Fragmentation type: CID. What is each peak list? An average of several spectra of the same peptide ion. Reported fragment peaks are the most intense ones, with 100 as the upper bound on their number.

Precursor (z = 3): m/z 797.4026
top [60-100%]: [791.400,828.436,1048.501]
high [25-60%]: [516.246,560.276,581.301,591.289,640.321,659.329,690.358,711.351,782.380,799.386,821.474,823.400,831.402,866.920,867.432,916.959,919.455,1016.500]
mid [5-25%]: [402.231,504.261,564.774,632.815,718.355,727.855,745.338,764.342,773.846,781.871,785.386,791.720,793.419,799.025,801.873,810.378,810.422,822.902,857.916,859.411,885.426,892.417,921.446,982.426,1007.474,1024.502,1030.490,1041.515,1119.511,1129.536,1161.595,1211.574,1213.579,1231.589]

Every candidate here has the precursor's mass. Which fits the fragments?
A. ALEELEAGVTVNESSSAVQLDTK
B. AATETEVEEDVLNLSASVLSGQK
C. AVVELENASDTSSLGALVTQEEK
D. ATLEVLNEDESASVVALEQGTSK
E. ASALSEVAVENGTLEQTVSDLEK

Candidate E: ASALSEVAVENGTLEQTVSDLEK. Series b and y, matched ions: 0 for A, 1 for B, 1 for C, 0 for D and 13 for E.

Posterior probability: 0.99
What each peak is:
504.261	y4
591.289	y5
690.358	y6
791.400	y7
919.455	y8
1048.501	y9
1161.595	y10
581.301	y10 2+
781.871	y14 2+
831.402	y15 2+
866.920	y16 2+
1024.502	y19 2+
828.436	b9
1030.490	y9-H2O
516.246	y9-NH3 2+
822.902	y15-NH3 2+
857.916	y16-H2O 2+
640.321	b7-H2O
711.351	b8-H2O
810.422	b9-H2O
1211.574	b13-H2O
791.720	precursor-NH3 3+
782.380	y14 2+ isotope
823.400	y15-NH3 2+ isotope
867.432	y16 2+ isotope